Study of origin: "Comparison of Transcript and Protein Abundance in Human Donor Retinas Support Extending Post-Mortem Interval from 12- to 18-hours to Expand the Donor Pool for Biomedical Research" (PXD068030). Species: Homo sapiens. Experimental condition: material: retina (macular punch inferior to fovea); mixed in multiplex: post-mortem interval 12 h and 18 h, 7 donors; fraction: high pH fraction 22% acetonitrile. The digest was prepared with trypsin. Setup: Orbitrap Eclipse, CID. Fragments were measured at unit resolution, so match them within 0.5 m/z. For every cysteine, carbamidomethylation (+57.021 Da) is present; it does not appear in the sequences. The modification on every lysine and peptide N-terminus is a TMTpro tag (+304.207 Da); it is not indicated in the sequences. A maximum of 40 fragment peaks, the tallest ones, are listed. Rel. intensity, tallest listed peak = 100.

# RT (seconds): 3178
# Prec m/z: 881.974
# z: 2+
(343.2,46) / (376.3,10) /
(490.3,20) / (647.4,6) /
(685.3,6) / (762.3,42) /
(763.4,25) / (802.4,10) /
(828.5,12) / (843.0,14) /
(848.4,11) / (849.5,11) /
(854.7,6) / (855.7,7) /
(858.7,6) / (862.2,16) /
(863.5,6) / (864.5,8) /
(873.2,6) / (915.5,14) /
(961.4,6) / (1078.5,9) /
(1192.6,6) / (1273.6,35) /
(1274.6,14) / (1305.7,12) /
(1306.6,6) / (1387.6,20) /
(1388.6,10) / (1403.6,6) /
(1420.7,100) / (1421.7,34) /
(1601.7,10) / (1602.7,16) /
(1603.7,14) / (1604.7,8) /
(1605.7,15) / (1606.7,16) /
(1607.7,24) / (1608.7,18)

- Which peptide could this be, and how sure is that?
  1. ANPSQIYNIDPAR (confident, 99%)

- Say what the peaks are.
  1420.7,b10+
343.2,y3+
1273.6,y11+
1421.7,b10+ 13C
1387.6,y12+
490.3,b2+
1274.6,y11+ 13C
915.5,b6+
1305.7,b9+
848.4,y7+
802.4,b5+
1388.6,y12+ 13C
376.3,b1+
1078.5,b7+
1192.6,b8+
961.4,y8+
873.2,precursor-H2O++
1403.6,b10-NH3+
685.3,y6+
1306.6,b9+ 13C

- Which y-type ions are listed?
  y3, y6, y7, y8, y11 and y12.

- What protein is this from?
  Serine--tRNA ligase, mitochondrial (SARS2, Q9NP81), residues 278 to 290.